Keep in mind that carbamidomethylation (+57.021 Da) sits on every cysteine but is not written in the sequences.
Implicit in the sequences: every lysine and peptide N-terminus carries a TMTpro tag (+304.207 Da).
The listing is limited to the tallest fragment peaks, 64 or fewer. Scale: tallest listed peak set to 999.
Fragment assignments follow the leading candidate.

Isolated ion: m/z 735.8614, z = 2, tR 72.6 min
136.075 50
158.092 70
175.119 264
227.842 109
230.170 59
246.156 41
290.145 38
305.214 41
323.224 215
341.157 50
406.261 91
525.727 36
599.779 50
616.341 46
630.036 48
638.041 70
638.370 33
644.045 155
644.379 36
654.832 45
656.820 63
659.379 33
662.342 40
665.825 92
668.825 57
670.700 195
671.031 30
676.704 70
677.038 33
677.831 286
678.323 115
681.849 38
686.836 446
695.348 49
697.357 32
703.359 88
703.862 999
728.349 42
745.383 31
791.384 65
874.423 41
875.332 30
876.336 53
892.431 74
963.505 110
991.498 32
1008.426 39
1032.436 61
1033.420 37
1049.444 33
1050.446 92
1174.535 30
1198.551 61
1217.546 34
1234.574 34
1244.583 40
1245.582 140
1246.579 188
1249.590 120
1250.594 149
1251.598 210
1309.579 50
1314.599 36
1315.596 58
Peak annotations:
mz,ion
175.119,y1
246.156,y2
290.145,y5^2
662.342,b3
791.384,b4
892.431,b5
991.498,b6
158.092,y1-NH3
616.341,y6-CH4SO
745.383,y7-CH4SO
874.423,b5-H2O
963.505,a6
703.862,p-CH4SO^2
305.214,cleaved tag
Peptide candidates: {"NNEETVM(ox)SAR": "probable"}
Calculated monoisotopic mass: 1469.7105 Da
Mass error: -1.5 ppm
Intensity explained: 31%
Bonds covered: 6 of 9
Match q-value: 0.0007
Source protein: Nuclear speckle splicing regulatory protein 1 (NSRP1, Q9H0G5)
Species: Homo sapiens
Neutral mass: 1469.708 Da
Order taken from the database: N1-E3, M7-S8

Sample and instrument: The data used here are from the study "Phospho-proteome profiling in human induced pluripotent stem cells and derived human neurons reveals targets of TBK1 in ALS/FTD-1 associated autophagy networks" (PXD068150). In terms of species, the sample is from Homo sapiens. Conditions of this sample: method: TMTpro 18-plex, Orbitrap HCD MS2. The proteins underwent trypsin digestion. These are HCD spectra.